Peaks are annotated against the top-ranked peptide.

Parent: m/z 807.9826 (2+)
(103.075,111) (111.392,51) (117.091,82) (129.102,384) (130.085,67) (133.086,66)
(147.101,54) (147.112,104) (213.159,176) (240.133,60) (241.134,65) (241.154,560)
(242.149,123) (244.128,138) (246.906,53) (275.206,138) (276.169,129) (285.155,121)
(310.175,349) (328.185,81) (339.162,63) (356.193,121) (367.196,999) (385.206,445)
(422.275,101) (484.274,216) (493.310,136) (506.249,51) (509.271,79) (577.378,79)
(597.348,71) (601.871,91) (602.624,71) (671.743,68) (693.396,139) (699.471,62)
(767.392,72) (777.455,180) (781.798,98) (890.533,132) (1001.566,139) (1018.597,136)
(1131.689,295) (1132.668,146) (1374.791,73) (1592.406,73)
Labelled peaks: y1 147.112; y2 275.206; y3 422.275; y4 493.310; y7 777.455; y8 890.533; y9 1018.597; y10 1131.689; y13 1374.791; b2 241.154; b3 328.185; b4 385.206; b5 484.274; b6 597.348; y1-H2O 129.102; y1-NH3 130.085; y9-NH3 1001.566; b3-H2O 310.175; b4-H2O 367.196; a2 213.159; int LQ 242.149; int SGV 244.128; int FK 276.169; int LGN 285.155; int GNIA 356.193
ID: [Formyl]-VISGVLQLGNIAFKK
Conf.: good, 90%
Mods: formylation on the N-terminus | Elemental formula: C75H127N19O20 | Backbone bonds with an ion: 11 of 14 | Observed mass: 1613.951 Da

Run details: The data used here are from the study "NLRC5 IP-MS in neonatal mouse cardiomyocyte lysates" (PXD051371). Taxon: Mus musculus. The enzyme used for digestion was trypsin. Setup: Q Exactive HF, HCD.